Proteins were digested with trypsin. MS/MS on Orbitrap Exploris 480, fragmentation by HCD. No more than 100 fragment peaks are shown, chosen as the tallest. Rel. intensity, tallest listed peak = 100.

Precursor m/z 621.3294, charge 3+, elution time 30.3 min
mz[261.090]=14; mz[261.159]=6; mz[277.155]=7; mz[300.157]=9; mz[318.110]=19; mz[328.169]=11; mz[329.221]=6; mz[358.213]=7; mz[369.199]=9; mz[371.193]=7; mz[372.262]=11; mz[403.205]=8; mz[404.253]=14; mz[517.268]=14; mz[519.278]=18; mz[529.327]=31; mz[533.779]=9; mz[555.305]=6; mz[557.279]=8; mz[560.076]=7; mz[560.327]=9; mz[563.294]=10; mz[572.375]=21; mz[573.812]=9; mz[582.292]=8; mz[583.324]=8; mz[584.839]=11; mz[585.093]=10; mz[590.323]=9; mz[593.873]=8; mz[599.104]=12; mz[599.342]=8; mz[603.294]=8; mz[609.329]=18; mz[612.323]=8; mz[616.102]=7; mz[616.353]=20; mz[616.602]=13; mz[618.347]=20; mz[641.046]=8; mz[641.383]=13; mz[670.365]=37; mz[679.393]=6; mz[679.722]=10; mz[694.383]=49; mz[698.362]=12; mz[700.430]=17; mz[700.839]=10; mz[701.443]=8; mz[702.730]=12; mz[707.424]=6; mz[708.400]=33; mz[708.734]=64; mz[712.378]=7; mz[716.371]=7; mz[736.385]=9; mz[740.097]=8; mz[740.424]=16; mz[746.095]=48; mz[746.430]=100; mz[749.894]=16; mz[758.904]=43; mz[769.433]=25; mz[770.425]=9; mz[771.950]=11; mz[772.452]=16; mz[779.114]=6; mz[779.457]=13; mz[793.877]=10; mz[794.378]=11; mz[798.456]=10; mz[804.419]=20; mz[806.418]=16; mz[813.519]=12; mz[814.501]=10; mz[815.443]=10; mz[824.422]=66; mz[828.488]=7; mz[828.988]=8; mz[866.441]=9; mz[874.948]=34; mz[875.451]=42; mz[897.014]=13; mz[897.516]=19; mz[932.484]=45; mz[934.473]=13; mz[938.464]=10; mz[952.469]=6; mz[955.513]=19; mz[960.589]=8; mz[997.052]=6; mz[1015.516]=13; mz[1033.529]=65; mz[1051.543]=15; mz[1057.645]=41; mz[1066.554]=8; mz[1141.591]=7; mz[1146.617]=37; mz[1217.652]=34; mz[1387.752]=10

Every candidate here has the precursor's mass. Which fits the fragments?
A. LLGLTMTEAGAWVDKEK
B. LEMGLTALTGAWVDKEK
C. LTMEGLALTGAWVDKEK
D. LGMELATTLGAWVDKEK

C, namely LTMEGLALTGAWVDKEK. Ion matches (b and y): 7 for A, 14 for B, 17 for C and 10 for D.

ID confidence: 99%
Peak annotations:
- 404.253: y3
- 519.278: y4
- 618.347: y5
- 804.419: y6
- 932.484: y8
- 1033.529: y9
- 517.268: y9^2+
- 1146.617: y10
- 573.812: y10^2+
- 1217.652: y11
- 609.329: y11^2+
- 1387.752: y13
- 694.383: y13^2+
- 758.904: y14^2+
- 824.422: y15^2+
- 874.948: y16^2+
- 716.371: b7
- 1015.516: y9-H2O
- 749.894: y14-H2O^2+
- 866.441: y16-NH3^2+
- 328.169: b3-H2O
- 698.362: b7-H2O
- 300.157: EGL internal
- 318.110: MEG internal
- 371.193: EGLA internal
- 875.451: y16^2+ M+1
Another precursor seems to contribute: SGVLSDKHLEEVKPFLQSIKPK (4+), giving y3 372.262, y5 572.375, y6 700.430, y7 813.519, y8 960.589, y9 1057.645, b10 1066.554